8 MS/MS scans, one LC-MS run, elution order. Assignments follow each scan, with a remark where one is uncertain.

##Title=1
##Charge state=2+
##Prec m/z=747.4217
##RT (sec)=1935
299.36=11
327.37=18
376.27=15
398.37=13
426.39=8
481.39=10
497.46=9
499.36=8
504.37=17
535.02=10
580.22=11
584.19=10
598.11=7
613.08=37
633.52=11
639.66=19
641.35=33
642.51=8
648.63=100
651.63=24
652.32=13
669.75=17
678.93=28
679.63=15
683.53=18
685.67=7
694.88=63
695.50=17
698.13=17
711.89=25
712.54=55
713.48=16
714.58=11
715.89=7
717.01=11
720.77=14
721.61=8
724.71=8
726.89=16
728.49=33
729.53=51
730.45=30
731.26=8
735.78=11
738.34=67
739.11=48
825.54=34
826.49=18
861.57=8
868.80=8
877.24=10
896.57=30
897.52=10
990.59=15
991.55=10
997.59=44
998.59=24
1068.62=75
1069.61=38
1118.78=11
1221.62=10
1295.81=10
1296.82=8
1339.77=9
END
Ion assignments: 299.36 -> a_4, 327.37 -> b_4, 376.27 -> y_2, 398.37 -> a_5, 426.39 -> b_5, 497.46 -> b_6, 499.36 -> y_8++, 504.37 -> y_3, 535.02 -> y_9++, 613.08 -> y_11++, 641.35 -> y_4, 642.51 -> y_4 13C, 648.63 -> y_12++, 695.50 -> y_5-NH3, 698.13 -> y_13++, 712.54 -> y_5, 713.48 -> y_5 13C, 738.34 -> p-H2O++, 825.54 -> y_6, 826.49 -> y_6 13C, 896.57 -> y_7, 897.52 -> y_7 13C, 990.59 -> b_11, 991.55 -> b_11 13C, 997.59 -> y_8, 998.59 -> y_8 13C, 1068.62 -> y_9, 1069.61 -> y_9 13C, 1118.78 -> b_12, 1295.81 -> y_12, 1296.82 -> y_12 13C
Best match: VVAGVATALAHKYH[Carbamidomethyl]
Confidence: leaning, 75%
Close rivals: something else (doubtful, 25%)

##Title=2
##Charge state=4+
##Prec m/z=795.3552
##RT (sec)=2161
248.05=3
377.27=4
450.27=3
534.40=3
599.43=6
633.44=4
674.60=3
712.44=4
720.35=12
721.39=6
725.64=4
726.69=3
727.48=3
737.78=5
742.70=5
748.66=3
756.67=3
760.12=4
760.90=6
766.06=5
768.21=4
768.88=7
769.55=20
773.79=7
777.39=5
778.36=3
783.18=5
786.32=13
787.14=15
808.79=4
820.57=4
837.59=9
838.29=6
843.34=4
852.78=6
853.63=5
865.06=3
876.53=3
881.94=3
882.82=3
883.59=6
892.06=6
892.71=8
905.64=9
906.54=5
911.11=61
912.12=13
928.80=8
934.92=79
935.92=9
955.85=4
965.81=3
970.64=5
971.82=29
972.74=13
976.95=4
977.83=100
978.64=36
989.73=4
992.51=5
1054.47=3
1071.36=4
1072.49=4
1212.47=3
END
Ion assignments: nothing assigned
Best match: no reliable match

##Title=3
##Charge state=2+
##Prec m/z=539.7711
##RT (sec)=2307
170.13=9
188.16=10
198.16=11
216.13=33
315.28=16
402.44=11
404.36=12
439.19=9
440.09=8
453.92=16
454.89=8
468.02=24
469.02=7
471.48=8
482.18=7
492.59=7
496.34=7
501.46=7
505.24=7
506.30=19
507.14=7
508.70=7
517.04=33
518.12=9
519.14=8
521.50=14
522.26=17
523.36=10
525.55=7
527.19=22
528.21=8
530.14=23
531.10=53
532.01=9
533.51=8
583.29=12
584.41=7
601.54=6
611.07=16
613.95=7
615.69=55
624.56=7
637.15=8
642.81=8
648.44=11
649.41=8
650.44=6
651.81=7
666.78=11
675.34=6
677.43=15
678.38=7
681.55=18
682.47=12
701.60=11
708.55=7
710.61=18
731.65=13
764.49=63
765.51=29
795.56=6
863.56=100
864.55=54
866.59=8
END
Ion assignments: 188.16 -> a_2, 198.16 -> b_2-H2O, 216.13 -> b_2, 315.28 -> b_3, 402.44 -> b_4, 404.36 -> y_3, 468.02 -> y_8++, 531.10 -> p-H2O++, 675.34 -> b_6, 677.43 -> y_5, 678.38 -> y_5 13C, 764.49 -> y_6, 765.51 -> y_6 13C, 863.56 -> y_7, 864.55 -> y_7 13C
Best match: [Carbamidomethyl]-SAVSC[Carbamidomethyl]LWAK
Confidence: tentative, 55%
Close rivals: something else (tentative, 45%)

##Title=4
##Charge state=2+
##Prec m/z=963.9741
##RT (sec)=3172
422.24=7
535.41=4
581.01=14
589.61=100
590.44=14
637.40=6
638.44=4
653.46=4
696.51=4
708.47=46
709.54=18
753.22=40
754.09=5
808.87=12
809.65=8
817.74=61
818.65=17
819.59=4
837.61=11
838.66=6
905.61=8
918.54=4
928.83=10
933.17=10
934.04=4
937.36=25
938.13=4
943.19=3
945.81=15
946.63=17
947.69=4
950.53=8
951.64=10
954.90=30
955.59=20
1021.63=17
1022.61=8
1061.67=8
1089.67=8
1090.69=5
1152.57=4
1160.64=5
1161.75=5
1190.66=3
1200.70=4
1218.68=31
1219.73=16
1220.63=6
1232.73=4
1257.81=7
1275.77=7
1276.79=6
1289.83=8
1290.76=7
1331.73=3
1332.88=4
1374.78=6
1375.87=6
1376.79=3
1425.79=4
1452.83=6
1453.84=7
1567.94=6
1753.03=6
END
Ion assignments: 422.24 -> b_3, 535.41 -> b_4, 589.61 -> y_10++, 637.40 -> y_5, 696.51 -> y_12++, 708.47 -> y_6, 709.54 -> y_6 13C, 753.22 -> y_13++, 817.74 -> y_14++, 837.61 -> y_7, 838.66 -> y_7 13C, 905.61 -> b_7, 950.53 -> y_8, 954.90 -> p-H2O++, 1021.63 -> y_9, 1022.61 -> y_9 13C, 1061.67 -> a_9, 1089.67 -> b_9, 1090.69 -> b_9 13C, 1160.64 -> y_10-NH3, 1190.66 -> a_10, 1200.70 -> b_10-H2O, 1218.68 -> b_10, 1219.73 -> b_10 13C, 1275.77 -> y_11-NH3, 1276.79 -> y_11-NH3 13C, 1289.83 -> b_11, 1290.76 -> b_11 13C, 1374.78 -> y_12-NH3, 1375.87 -> y_12-NH3 13C, 1452.83 -> b_12, 1453.84 -> b_12 13C
Best match: YEEIVDRAIEAYNQGR via the M+1 peak
Confidence: fairly confident, 95%
Intensity explained: 66%; Backbone bonds with an ion: 10 of 15; Protein: Neutrophilic granule protein (Ngp, O08692)

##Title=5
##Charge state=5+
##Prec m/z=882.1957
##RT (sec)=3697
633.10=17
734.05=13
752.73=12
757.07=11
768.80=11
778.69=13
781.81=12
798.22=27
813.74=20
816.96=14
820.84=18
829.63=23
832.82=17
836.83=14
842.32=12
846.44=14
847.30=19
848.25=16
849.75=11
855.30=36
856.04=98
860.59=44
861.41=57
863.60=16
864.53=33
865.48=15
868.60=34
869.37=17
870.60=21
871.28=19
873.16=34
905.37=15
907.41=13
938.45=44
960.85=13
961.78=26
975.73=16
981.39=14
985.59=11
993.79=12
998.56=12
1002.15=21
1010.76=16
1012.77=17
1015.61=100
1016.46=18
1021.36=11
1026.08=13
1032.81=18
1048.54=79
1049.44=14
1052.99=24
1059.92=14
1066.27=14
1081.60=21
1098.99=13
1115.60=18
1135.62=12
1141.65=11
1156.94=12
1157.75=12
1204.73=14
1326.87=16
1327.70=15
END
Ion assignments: 938.45 -> y_24+++, 1015.61 -> y_26+++, 1048.54 -> y_27+++, 1326.87 -> y_23++
Best match: AYHPQC[Carbamidomethyl]FTC[Carbamidomethyl]VVC[Carbamidomethyl]AC[Carbamidomethyl]PLEGTSFIVDQANQPHC[Carbamidomethyl]VPDYHK via the M+1 peak
Confidence: doubtful, 25%
Close rivals: AYHPQC[Carbamidomethyl]FTC[Carbamidomethyl]VVC[Carbamidomethyl]AC[Carbamidomethyl]PLEGTSFIVDQAN[Deamidated]QPHC[Carbamidomethyl]VPDYHK (doubtful, 5%); AYHPQ[Deamidated]C[Carbamidomethyl]FTC[Carbamidomethyl]VVC[Carbamidomethyl]AC[Carbamidomethyl]PLEGTSFIVDQANQPHC[Carbamidomethyl]VPDYHK (doubtful, 5%); AYHPQC[Carbamidomethyl]FTC[Carbamidomethyl]VVC[Carbamidomethyl]AC[Carbamidomethyl]PLEGTSFIVDQANQ[Deamidated]PHC[Carbamidomethyl]VPDYHK (doubtful, 5%); something else (tentative, 60%)

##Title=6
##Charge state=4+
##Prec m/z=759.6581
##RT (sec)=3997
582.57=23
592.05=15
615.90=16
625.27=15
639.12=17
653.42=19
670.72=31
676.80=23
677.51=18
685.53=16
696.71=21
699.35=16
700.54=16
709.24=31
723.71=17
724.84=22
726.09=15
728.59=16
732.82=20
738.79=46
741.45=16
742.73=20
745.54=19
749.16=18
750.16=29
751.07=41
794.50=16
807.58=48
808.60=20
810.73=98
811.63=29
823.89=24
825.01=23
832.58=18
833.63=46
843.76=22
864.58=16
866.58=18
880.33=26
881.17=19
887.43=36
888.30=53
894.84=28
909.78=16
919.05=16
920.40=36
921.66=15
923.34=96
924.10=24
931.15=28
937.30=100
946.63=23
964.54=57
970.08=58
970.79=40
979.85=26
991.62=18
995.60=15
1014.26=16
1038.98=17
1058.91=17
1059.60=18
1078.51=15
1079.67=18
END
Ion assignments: nothing assigned
Best match: no confident match

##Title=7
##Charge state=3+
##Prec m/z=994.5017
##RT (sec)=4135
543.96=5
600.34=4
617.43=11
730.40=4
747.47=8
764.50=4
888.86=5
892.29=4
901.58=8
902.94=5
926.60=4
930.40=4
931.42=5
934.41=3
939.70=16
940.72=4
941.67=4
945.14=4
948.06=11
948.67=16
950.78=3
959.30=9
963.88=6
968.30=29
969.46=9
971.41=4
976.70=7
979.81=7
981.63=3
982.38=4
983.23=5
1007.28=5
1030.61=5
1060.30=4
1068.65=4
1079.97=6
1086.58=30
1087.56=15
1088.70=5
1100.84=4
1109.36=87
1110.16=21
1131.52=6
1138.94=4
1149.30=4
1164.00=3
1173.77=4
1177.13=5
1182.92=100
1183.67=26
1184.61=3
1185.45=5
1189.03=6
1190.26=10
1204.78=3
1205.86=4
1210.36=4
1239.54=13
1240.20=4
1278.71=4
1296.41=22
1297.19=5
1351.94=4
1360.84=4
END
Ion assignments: 617.43 -> b_5, 764.50 -> b_6, 901.58 -> y_25-H2O+++, 939.70 -> b_17-H2O++, 948.67 -> b_17++, 1086.58 -> y_10, 1087.56 -> y_10 13C, 1109.36 -> y_21++, 1182.92 -> y_22++, 1239.54 -> y_23++, 1360.84 -> y_25++
Best match: NFQNIFPPSATLHLSN[Deamidated]IPPSVSEDDLK
Confidence: leaning, 65%
Close rivals: NFQNIFPPSATLHLSNIPPSVSEDDLK via the M+1 peak (doubtful, 10%); something else (doubtful, 25%)

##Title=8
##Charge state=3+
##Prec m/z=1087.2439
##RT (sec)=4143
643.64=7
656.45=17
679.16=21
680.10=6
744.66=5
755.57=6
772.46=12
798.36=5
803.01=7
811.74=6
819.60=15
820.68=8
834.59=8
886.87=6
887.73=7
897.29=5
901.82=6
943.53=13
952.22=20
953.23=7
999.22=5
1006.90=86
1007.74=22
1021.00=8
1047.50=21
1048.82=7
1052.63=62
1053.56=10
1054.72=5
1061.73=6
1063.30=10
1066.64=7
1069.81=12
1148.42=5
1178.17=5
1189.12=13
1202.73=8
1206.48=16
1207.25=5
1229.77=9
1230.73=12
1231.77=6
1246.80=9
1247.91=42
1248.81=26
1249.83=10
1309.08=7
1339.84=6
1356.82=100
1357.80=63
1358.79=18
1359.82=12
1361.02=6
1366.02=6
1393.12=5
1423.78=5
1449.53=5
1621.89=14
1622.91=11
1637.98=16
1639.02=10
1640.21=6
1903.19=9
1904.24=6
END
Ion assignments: 679.16 -> y_12++, 772.46 -> y_6, 811.74 -> b_14++, 819.60 -> y_15++, 952.22 -> b_17++, 1006.90 -> y_18++, 1047.50 -> b_9, 1063.30 -> y_19++, 1229.77 -> b_11-H2O, 1230.73 -> b_11-NH3, 1231.77 -> b_11-NH3 13C, 1247.91 -> b_11, 1248.81 -> b_11 13C, 1339.84 -> y_12-NH3, 1356.82 -> y_12, 1357.80 -> y_12 13C, 1621.89 -> b_14, 1622.91 -> b_14 13C, 1637.98 -> y_15, 1639.02 -> y_15 13C, 1903.19 -> b_17, 1904.24 -> b_17 13C
Best match: VNSIYQDKVSLPNYPAIPSDATLEIQNLR via the M+1 peak
Confidence: tentative, 45%
Close rivals: VNSIYQDKVSLPN[Deamidated]YPAIPSDATLEIQNLR (doubtful, 25%); something else (doubtful, 30%)

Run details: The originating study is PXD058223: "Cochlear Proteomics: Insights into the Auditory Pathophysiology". This sample is of Mus musculus origin. The proteins had been digested by trypsin. Acquisition: CID on LTQ Orbitrap Velos. Fragment tolerance: 0.5 m/z.